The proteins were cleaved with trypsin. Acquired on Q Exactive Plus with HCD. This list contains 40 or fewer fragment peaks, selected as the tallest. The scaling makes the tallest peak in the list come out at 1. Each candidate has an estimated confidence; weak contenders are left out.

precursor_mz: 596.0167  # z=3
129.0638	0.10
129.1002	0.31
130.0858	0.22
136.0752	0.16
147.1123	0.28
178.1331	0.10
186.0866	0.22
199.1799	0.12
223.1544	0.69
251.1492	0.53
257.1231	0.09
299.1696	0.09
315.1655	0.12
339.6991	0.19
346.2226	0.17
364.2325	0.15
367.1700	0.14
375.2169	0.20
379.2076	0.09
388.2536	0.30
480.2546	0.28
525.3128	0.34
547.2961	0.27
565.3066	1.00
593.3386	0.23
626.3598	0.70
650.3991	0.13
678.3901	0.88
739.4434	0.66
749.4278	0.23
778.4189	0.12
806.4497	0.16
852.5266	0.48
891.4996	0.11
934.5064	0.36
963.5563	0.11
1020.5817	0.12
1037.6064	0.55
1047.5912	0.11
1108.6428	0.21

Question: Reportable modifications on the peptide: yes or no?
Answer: No, nothing to report.

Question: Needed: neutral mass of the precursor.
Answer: 1785.028 Da = 3 × (m/z − 1.00728).

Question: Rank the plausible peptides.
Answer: HILSNLAGQLITHGAIK, firm, 99%

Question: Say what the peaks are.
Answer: 565.31 = b5, 678.39 = b6, 626.36 = y6, 223.15 = a2, 739.44 = y7, 1037.61 = y10, 251.15 = b2, 852.53 = y8, 934.51 = b9, 525.31 = y5, 129.10 = y1-H2O, 388.25 = y4, 147.11 = y1, 547.30 = b5-H2O, 749.43 = b7, 130.09 = y1-NH3, 186.09 = internal GQ, 1108.64 = y11, 375.22 = b7++, 339.70 = b6++, 346.22 = b3-H2O, 806.45 = b8, 364.23 = b3, 367.17 = internal THGA, 650.40 = a6, 315.17 = internal LSN, 1020.58 = y10-NH3, 1047.59 = b10, 963.56 = y9-NH3, 129.06 = internal AG, 299.17 = internal NLA, 379.21 = internal HGAI, 257.12 = internal AGQ

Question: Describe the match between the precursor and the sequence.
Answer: The calculated m/z comes out at 596.0160, for an error of +1.2 ppm.

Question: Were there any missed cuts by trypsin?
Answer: None present.